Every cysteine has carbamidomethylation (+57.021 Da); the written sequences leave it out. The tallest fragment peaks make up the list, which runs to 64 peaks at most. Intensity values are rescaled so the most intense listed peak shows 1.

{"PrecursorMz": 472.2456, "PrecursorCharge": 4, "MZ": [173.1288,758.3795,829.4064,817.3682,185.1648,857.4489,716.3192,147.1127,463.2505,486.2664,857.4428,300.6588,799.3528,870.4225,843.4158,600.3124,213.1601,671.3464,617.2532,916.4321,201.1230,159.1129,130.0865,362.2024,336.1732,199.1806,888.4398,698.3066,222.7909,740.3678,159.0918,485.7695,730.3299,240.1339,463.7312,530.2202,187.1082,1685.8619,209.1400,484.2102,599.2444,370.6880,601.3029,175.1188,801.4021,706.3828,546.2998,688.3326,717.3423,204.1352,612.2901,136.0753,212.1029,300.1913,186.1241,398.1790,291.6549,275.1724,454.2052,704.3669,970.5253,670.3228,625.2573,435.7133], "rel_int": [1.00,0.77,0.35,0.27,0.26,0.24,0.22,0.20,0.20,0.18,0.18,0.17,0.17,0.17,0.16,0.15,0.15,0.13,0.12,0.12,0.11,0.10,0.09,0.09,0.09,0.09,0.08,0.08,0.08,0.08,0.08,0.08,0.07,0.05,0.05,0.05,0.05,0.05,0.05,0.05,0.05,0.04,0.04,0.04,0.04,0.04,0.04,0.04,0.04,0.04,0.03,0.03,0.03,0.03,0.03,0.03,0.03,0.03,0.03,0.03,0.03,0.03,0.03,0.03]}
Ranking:
1. SIERDESVLVSAHTSAGK, 0.99
Formula: C78H132N24O30; Monoisotopic mass: 1884.9541 Da; Error: -0.4 ppm; Bonds covered: 15 of 17; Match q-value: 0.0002; Peptide ends: one end was not made by the enzyme
Peak annotations: 147.1127 -> y1 +K | 204.1352 -> y2 +G | 275.1724 -> y3 +A | 362.2024 -> y4 +S | 463.2505 -> y5 +T | 600.3124 -> y6 +H | 300.6588 -> y6(2+) | 671.3464 -> y7 +A | 336.1732 -> y7(2+) | 758.3795 -> y8 +S | 857.4489 -> y9 +V | 970.5253 -> y10 +L | 485.7695 -> y10(2+) | 1685.8619 -> y16 | 843.4158 -> y16(2+) | 201.1230 -> b2 +SI | 486.2664 -> b4 +ER | 601.3029 -> b5 +D | 730.3299 -> b6 +E | 817.3682 -> b7 +S | 916.4321 -> b8 +V | 870.4225 -> b17(2+) | 130.0865 -> y1-NH3 | 186.1241 -> y2-H2O | 187.1082 -> y2-NH3 | 291.6549 -> y6-H2O(2+) | 740.3678 -> y8-H2O | 370.6880 -> y8-H2O(2+) | 799.3528 -> b7-H2O | 173.1288 -> a2 | 888.4398 -> a8 | 185.1648 -> int VL-CO | 213.1601 -> int VL | 300.1913 -> int SVL | 530.2202 -> int ERDE

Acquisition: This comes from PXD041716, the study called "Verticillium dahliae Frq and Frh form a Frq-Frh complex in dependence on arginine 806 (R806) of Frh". The sample originates from Verticillium dahliae JR2. Recorded for this sample: strain: JR2; material: mycelium; medium: simulated xylem medium; time: 2 days; extract: GFP pull-down eluate. Proteins were cut into peptides with trypsin. Instrument | Q Exactive HF. The software merged each recognised isotope cluster into one peak at charge 1.